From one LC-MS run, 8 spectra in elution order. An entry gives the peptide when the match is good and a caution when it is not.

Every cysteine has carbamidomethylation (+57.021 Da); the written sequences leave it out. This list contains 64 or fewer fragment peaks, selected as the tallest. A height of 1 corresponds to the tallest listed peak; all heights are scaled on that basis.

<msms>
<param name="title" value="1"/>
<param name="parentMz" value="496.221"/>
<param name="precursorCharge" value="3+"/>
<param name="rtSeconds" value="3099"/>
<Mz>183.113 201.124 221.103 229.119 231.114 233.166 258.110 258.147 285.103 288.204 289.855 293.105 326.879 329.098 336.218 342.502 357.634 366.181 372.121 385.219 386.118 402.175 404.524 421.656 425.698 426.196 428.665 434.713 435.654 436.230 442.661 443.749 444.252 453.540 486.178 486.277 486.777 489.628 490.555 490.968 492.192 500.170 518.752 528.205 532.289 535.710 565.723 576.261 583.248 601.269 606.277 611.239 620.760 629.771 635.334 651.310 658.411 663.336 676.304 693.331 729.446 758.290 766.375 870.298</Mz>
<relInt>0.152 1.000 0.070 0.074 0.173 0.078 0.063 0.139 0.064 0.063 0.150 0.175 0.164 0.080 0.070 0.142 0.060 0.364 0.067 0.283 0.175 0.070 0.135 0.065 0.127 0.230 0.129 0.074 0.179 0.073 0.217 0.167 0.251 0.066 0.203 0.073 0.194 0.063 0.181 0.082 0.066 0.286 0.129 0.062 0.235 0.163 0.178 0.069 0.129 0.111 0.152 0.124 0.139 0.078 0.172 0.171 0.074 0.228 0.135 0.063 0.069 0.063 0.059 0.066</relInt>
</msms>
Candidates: no reliable match

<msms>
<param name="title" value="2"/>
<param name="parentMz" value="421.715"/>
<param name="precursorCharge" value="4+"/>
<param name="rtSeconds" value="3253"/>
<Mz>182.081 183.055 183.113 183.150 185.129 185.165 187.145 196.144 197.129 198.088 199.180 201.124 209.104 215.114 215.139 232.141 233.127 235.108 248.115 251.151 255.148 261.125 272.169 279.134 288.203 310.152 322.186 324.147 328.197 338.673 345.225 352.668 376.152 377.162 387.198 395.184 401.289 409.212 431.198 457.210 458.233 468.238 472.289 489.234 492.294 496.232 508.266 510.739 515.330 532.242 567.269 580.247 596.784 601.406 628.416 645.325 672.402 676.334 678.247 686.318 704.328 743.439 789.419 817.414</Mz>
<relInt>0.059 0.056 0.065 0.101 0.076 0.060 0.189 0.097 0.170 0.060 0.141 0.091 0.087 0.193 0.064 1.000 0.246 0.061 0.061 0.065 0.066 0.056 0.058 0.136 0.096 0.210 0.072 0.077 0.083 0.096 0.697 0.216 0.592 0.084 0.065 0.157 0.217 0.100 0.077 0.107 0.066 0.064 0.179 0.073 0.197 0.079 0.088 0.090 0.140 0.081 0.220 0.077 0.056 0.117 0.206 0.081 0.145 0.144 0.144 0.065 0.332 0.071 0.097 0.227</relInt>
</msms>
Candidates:
- TAHWAHLPYDFLGR (prob. 0.99)
Formula: C80H110N22O19 | Cleavages seen: 8 of 13 | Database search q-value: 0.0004
What each peak is: 215.114: y2-NH3; 232.141: y2; 310.152: b3; 322.186: int(AHL); 328.197: y3-NH3; 345.225: y3; 352.668: b6^2; 376.152: int(PYD); 395.184: int(AHW); 409.212: b7^2; 468.238: a4; 489.234: int(LPYD); 492.294: y4; 496.232: b4; 508.266: int(WAHL); 532.242: int(HWAH); 567.269: b5; 596.784: b10^2; 676.334: a6; 686.318: b6-H2O; 704.328: b6; 789.419: a7; 817.414: b7

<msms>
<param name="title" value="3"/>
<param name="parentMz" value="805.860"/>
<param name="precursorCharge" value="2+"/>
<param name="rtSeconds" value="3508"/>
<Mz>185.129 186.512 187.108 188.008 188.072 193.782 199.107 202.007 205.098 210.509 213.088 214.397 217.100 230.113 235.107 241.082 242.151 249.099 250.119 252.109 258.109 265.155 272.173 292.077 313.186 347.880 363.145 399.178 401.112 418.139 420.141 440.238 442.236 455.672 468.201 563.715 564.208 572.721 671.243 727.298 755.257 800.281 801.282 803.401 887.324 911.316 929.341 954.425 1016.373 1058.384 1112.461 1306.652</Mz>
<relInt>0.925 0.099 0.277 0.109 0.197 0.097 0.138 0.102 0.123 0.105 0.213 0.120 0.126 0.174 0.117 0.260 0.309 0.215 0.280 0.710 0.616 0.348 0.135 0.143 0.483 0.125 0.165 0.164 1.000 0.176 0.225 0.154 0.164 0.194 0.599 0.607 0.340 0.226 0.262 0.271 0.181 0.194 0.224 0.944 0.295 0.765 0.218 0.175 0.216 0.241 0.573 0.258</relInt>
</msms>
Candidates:
- ALQECMQHNFSVF (prob. 0.60)
What each peak is: 185.129: b2; 265.155: y2; 313.186: b3; 442.236: b4; 1112.461: b9

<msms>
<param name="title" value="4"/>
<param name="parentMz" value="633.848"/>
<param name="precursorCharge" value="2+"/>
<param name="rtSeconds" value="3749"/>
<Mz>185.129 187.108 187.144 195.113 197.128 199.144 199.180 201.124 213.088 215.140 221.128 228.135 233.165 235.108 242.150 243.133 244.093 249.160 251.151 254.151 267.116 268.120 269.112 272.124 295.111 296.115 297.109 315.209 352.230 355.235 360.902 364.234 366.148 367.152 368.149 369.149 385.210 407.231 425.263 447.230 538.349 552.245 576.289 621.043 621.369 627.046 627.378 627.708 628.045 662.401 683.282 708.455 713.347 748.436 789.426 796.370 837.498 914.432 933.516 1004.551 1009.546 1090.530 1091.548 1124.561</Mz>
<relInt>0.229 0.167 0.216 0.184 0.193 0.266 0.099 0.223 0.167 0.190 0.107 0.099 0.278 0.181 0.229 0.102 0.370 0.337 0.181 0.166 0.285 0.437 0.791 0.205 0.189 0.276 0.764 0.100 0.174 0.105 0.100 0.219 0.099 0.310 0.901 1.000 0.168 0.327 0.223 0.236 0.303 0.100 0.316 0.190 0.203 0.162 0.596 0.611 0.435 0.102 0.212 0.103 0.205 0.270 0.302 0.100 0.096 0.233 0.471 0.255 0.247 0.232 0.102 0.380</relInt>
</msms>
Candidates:
- AAEIIHIGQAIM (prob. 0.60)
What each peak is: 272.124: b3; 385.210: b4; 748.436: b7; 933.516: b9; 1004.551: b10

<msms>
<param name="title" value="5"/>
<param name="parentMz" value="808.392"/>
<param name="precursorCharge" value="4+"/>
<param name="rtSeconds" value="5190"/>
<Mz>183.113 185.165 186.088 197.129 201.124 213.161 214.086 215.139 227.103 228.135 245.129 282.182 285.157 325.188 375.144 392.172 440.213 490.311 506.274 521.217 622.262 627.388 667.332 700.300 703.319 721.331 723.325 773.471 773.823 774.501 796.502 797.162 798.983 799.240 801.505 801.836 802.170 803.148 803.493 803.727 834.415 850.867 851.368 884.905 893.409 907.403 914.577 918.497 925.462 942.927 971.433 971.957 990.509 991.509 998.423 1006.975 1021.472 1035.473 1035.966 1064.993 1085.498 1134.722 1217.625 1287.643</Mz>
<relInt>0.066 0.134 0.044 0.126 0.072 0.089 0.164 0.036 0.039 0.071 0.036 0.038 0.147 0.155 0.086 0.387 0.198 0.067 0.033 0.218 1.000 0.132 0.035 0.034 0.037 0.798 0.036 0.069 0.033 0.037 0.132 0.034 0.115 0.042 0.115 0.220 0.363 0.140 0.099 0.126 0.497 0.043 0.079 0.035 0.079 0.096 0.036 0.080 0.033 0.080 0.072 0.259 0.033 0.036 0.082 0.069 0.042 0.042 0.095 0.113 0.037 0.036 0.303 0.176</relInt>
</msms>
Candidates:
- AGVPVQDMEM(+15.99)WQFHPTGIAGAGVLVTEGCR as its M+1 isotope (prob. 0.45)
- AGVPVQDM(+15.99)EMWQFHPTGIAGAGVLVTEGCR as its M+1 isotope (prob. 0.40)
The site of the modification is ambiguous.
What each peak is (top candidate): 183.113: int(VT-H2O); 185.165: int(VL-CO); 186.088: int(GAG); 197.129: int(VP); 201.124: int(VT); 213.161: int(VL); 228.135: b3; 285.157: int(GAGV); 325.188: b4; 375.144: y3-NH3; 392.172: y3; 440.213: int(PVQD); 521.217: y4; 622.262: y5; 700.300: int(PVQDME); 703.319: y6-H2O; 721.331: y6; 834.415: y7; 893.409: y24^3; 990.509: y9; 991.509: y9+i

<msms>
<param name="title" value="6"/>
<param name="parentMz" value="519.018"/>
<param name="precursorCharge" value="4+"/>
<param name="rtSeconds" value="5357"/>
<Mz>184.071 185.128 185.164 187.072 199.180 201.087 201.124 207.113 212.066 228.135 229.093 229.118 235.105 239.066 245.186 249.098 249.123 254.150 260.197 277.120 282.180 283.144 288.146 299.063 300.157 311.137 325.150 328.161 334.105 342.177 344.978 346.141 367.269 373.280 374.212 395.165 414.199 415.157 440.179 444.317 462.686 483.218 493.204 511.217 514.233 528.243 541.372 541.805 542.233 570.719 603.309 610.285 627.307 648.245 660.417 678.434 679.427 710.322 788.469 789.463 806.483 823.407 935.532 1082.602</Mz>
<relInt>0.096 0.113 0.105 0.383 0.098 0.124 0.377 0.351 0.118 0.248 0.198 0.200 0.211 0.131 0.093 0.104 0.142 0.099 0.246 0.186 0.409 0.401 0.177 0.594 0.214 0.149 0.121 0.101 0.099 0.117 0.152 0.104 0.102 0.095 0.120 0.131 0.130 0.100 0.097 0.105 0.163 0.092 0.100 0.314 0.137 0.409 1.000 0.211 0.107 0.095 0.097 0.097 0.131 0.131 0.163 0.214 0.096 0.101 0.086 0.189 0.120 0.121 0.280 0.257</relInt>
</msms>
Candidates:
- DAINNVEAYFEQHPALLK as its M+1 isotope (prob. 0.99)
Formula: C94H142N24O29 | Cleavages seen: 13 of 17 | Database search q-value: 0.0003
What each peak is: 187.072: b2; 260.197: y2; 282.180: int(PAL); 300.157: b3; 328.161: int(NNV); 342.177: int(INN); 373.280: y3; 395.165: int(EQH); 414.199: b4; 440.179: int(YFE); 444.317: y4; 511.217: b5-NH3; 528.243: b5; 541.372: y5; 541.805: y9^2; 542.233: int(FEQH); 610.285: b6-NH3; 627.307: b6; 678.434: y6; 789.463: y7-NH3; 806.483: y7; 935.532: y8; 1082.602: y9

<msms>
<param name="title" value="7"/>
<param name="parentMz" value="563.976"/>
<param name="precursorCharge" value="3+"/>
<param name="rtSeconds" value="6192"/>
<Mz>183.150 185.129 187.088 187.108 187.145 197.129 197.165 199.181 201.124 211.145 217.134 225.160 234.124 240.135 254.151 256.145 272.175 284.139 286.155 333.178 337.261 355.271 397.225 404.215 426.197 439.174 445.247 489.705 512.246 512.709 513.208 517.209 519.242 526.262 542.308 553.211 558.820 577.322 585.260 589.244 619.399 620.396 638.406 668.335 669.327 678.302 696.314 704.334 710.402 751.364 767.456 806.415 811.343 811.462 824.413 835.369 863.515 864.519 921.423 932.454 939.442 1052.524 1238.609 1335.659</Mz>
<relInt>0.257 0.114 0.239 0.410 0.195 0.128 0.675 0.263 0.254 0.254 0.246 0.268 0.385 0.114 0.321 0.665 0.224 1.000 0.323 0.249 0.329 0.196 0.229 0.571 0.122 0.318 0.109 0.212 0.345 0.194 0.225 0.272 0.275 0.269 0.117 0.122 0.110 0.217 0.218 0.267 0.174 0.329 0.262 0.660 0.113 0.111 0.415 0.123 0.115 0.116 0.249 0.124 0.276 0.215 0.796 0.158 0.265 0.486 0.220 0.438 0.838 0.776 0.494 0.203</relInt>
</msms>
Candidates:
- KLLPWIDGLLDAGEK with a sodium ion in place of a proton (+21.982 Da) (unlocalised) (prob. 0.90)
What each peak is: 225.160: b2-NH3; 333.178: y3; 337.261: b3-H2O; 355.271: b3; 397.225: int(LPW); 404.215: y4; 620.396: b5-H2O; 638.406: b5; 668.335: y12^2; 824.413: y8; 921.423: y9-H2O; 939.442: y9; 1052.524: y10; 1238.609: y11; 1335.659: y12

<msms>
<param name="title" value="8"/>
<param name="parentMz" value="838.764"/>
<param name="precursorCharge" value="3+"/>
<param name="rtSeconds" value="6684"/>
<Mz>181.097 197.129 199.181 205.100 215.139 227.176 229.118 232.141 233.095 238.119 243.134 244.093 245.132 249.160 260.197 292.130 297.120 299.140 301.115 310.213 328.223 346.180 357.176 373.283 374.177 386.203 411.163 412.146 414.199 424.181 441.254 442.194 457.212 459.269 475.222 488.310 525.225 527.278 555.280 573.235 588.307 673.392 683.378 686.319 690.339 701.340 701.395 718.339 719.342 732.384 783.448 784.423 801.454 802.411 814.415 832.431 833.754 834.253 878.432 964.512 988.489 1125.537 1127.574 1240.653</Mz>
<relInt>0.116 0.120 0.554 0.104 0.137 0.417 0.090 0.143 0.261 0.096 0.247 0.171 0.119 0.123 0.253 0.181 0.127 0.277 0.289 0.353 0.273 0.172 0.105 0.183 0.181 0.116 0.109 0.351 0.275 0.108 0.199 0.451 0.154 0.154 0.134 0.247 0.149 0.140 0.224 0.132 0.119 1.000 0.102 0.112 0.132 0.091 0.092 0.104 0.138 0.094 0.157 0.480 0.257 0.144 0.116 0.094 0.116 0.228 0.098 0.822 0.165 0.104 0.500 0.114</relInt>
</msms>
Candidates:
- LLTMIEMPTGGELYYQGQDLLK as its M+1 isotope (prob. 0.99)
Formula: C113H181N25O35S2 | Cleavages seen: 13 of 21 | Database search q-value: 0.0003
What each peak is: 197.129: int(LT-H2O); 199.181: a2; 205.100: int(TM-CO); 215.139: int(LT); 227.176: b2; 229.118: int(DL); 233.095: int(TM); 243.134: int(IE); 244.093: int(QD); 245.132: int(MI); 260.197: y2; 292.130: int(YQ); 301.115: int(GQD); 310.213: b3-H2O; 328.223: b3; 346.180: int(LTM); 357.176: int(QDL); 373.283: y3; 374.177: int(MIE); 414.199: int(GQDL); 441.254: b4-H2O; 442.194: int(PTGGE); 459.269: b4; 475.222: int(TMIE); 488.310: y4; 555.280: y9-H2O^2; 673.392: y6; 683.378: b6-H2O; 701.395: b6; 783.448: y7-H2O; 784.423: y7-NH3; 801.454: y7; 814.415: b7-H2O; 832.431: b7; 964.512: y8; 1127.574: y9; 1240.653: y10

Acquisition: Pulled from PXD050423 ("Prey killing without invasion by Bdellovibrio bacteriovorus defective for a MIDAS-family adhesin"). Proteomics of empty E. coli prey bdelloplasts left after predation by a Bdellovibrio bacteriovorus mutant lacking the MIDAS adhesin gene bd0875. The aim was to show that predator proteins secreted during failed invasion remain in the dead prey. A single enriched sample was analysed. Recorded for this sample: organism: Escherichia coli prey with Bdellovibrio bacteriovorus predator; strain: B. bacteriovorus HD100 Δbd0875 on E. coli S17-1; material: empty bdelloplasts enriched by Percoll gradient; genotype: predator deletion of bd0875 (MIDAS adhesin). Peptides were generated by digestion with trypsin. The spectra come from Q Exactive, and fragmentation was by HCD.